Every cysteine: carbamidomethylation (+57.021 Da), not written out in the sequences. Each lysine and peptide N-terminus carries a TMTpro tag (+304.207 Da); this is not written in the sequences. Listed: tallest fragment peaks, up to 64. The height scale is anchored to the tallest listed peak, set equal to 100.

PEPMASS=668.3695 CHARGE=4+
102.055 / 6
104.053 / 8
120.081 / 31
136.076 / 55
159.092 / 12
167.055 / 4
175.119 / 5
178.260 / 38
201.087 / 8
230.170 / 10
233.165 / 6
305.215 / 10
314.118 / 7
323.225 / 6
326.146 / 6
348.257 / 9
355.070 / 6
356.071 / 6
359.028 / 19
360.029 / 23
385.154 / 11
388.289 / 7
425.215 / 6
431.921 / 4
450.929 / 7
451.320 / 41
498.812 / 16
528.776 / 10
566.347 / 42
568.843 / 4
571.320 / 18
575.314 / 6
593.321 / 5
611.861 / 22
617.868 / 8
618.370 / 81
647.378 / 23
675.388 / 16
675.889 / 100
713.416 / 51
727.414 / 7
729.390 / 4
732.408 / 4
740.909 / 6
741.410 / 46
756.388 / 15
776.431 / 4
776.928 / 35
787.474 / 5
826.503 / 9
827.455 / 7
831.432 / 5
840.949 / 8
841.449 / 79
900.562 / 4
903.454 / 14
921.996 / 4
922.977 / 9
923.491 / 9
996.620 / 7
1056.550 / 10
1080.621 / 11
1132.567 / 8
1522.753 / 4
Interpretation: KMGAPEAGMAEYLFDK - 99%
PTMs: only the fixed ones; Molecular formula: C102[13C]21H195N21[15N]6O33S2; Calculated monoisotopic mass: 2669.4379 Da; Intensity explained: 56%; Cleavages seen: 11 of 15; Organism: Mus musculus; Residues the ladder does not order: K1-A4, P5-E6
Interpreted peaks: immonium E 102.06 | immonium M 104.05 | immonium F 120.08 | immonium Y 136.08 | int. EA 201.09 | cleaved tag 305.22 | y1 451.32 | b4++ 498.81 | y2 566.35 | b6++ 611.86 | b7++ 647.38 | b8++ 675.89 | y3 713.42 | b9-H2O++ 732.41 | b9++ 741.41 | b10++ 776.93 | y4 826.50 | b11++ 841.45 | b12++ 922.98 | b4 996.62

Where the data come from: Species: Mus musculus. The sample: material: heart. The proteins had been digested by trypsin. Acquired on Orbitrap Fusion Lumos with HCD.